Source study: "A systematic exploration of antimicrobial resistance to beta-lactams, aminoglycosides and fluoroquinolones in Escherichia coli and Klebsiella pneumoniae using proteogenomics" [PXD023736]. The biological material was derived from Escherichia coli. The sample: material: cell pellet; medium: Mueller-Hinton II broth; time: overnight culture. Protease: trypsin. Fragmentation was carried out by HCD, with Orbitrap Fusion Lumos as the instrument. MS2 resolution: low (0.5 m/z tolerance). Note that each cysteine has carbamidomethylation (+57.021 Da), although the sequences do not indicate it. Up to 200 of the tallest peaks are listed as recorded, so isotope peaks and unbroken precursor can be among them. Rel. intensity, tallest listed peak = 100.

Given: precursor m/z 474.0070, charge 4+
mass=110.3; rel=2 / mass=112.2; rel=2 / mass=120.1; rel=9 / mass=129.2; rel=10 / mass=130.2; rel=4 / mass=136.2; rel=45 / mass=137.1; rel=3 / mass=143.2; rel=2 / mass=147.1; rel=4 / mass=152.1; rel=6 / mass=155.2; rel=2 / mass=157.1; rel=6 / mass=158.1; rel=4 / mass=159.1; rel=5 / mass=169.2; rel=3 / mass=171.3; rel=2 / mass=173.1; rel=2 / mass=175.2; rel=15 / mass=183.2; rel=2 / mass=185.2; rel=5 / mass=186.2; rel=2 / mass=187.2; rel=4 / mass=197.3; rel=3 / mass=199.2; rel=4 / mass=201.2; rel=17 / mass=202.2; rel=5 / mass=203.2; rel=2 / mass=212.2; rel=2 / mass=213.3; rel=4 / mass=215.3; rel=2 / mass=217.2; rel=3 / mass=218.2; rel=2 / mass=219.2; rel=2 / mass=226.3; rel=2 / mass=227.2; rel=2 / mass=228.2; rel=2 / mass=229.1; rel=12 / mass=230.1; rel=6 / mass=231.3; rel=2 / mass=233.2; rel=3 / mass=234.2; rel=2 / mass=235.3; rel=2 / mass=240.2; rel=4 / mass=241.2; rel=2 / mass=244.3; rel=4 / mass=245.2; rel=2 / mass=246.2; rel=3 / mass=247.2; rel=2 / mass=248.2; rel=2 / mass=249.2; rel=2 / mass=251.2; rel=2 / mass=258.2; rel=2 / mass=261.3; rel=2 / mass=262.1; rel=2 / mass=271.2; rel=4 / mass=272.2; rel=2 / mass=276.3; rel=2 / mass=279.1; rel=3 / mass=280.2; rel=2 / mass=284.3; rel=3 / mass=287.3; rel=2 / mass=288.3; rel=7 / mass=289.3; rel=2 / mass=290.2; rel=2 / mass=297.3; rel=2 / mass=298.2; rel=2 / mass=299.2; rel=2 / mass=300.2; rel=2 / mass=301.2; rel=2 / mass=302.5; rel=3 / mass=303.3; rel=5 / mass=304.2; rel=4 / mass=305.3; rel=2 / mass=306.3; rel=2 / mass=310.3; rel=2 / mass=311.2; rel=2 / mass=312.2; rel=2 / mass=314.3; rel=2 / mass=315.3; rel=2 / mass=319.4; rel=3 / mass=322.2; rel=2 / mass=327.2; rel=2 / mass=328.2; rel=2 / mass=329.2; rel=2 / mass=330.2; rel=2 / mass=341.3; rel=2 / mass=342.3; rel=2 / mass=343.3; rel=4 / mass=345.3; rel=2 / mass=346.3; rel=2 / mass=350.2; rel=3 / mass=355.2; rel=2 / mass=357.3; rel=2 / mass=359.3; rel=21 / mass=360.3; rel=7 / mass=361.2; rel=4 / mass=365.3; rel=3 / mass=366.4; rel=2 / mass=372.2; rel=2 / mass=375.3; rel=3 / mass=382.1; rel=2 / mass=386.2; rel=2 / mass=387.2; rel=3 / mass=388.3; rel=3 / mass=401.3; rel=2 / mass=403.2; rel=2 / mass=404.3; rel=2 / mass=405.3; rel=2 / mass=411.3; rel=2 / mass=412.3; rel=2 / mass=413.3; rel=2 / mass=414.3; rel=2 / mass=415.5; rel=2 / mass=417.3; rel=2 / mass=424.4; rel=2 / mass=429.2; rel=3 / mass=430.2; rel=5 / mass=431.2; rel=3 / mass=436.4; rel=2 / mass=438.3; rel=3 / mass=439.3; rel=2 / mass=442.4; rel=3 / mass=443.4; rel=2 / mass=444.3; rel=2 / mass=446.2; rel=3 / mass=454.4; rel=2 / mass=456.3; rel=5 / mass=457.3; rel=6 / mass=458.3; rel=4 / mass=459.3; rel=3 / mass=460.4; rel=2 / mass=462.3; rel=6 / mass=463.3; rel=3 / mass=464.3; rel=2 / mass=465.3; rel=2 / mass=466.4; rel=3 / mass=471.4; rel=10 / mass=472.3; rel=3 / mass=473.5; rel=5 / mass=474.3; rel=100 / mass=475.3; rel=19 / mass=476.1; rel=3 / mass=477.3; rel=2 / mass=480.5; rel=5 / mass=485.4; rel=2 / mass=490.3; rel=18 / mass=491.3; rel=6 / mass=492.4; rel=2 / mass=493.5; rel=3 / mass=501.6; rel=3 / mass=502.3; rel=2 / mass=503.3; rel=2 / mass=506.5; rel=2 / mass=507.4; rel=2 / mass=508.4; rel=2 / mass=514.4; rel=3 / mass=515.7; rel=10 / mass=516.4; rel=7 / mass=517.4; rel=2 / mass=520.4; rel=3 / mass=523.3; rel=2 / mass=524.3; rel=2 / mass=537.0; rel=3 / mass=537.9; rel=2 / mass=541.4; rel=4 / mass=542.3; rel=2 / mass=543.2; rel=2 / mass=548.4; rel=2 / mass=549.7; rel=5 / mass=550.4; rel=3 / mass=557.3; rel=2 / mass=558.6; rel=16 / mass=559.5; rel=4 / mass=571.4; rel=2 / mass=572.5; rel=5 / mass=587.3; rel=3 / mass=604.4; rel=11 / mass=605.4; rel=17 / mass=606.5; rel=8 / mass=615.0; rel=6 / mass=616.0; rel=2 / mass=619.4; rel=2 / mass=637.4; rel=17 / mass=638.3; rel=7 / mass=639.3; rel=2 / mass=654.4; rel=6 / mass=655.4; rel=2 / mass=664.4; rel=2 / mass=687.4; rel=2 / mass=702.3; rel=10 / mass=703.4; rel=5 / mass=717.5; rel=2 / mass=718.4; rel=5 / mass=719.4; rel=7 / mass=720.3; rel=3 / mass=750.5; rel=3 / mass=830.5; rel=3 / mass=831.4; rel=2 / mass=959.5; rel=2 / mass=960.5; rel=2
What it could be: {"RFWPDKEAILYDALR": "near certain"}
Monoisotopic mass: 1891.9945 Da; Share of listed intensity explained: 27%; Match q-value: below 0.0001; Source protein: HTH-type transcriptional regulator YjdC (yjdC, P0ACU7); Organism: Escherichia coli; Measured neutral mass: 1891.999 Da
Assigned peaks: y1 = 175.2, y2 = 288.3, y3 = 359.3, y5 = 637.4, y6 = 750.5, b3 = 490.3, b5 = 702.3, b6 = 830.5, b7 = 959.5, b7²⁺ = 480.5, b9²⁺ = 572.5, y1-H2O = 157.1, y2-NH3 = 271.2, y4-H2O = 456.3, y4-NH3 = 457.3, b7-H2O²⁺ = 471.4, a1 = 129.2, a3 = 462.3, imm F = 120.1, imm Y = 136.2, imm W = 159.1, y3 iso1 = 360.3, b3 iso1 = 491.3, y5 iso1 = 638.3, b5 iso1 = 703.4, b6 iso1 = 831.4